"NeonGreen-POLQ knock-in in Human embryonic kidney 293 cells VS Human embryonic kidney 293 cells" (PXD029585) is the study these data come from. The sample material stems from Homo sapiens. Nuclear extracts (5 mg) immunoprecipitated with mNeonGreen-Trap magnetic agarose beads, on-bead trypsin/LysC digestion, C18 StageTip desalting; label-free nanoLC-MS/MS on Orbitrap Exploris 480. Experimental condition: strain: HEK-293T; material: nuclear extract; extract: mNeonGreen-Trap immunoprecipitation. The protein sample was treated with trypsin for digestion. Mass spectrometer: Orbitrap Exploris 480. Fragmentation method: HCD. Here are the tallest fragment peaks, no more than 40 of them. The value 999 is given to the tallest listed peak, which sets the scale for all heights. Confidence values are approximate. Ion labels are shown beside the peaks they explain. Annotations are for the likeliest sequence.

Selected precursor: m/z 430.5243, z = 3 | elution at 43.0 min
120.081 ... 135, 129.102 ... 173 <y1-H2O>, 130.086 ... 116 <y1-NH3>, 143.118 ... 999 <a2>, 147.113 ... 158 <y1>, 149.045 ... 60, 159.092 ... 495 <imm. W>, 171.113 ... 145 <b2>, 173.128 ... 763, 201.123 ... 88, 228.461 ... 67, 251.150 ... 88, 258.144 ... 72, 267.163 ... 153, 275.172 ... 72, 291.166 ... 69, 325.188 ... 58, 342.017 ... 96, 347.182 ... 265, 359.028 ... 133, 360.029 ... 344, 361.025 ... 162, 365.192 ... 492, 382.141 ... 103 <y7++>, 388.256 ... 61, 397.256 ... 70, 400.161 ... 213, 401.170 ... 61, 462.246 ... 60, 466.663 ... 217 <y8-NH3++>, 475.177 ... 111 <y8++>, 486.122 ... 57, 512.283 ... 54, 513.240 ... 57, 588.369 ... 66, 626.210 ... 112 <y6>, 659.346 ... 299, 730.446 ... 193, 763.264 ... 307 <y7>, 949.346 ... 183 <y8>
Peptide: AVGIWHCGS[Dehydrated]CM[Oxidation]K - outside chance
Neutral mass: 1288.551 Da